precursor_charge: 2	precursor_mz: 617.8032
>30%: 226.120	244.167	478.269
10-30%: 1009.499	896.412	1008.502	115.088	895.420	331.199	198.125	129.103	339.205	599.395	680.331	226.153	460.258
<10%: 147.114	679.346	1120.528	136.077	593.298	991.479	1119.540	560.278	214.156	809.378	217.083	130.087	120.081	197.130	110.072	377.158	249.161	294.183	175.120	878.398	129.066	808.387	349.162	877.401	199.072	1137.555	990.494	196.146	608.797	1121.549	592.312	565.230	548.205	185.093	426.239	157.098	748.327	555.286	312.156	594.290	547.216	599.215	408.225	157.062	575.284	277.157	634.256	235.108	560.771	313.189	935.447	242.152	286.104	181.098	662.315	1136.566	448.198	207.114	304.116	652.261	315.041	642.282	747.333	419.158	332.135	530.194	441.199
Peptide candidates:
1) PQISESN[+0.9840]FSPK - confident
PTMs: deamidation on N7
Elemental formula: C54H83N13O20
Theoretical neutral mass: 1233.5877 Da
Neutral mass: 1233.592 Da
Order not shown by the fragments: none
Assignments:
226.120,b2
244.167,y2
478.269,y4
1009.499,y9
896.412,y8
331.199,y3
198.125,a2
129.103,y1-H2O
339.205,b3
680.331,y6
460.258,y4-H2O
147.114,y1
1120.528,y10-NH3
593.298,y5
991.479,y9-H2O
1119.540,y10-H2O
560.278,y10-H2O^2
214.156,internal QI-CO
809.378,y7
217.083,internal SE
130.087,y1-NH3
120.081,Imm-F
878.398,y8-H2O
199.072,internal SE-H2O
1137.555,y10
608.797,prec-H2O^2
185.093,internal SP
426.239,b4
157.098,internal SP-CO
555.286,b5
408.225,b4-H2O
575.284,y5-H2O
235.108,internal FS
560.771,y10-NH3^2
313.189,y3-H2O
242.152,internal QI
286.104,internal SES-H2O
662.315,y6-H2O
207.114,internal FS-CO
304.116,internal SES

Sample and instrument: Sample origin: Homo sapiens. Fragmentation technique: HCD.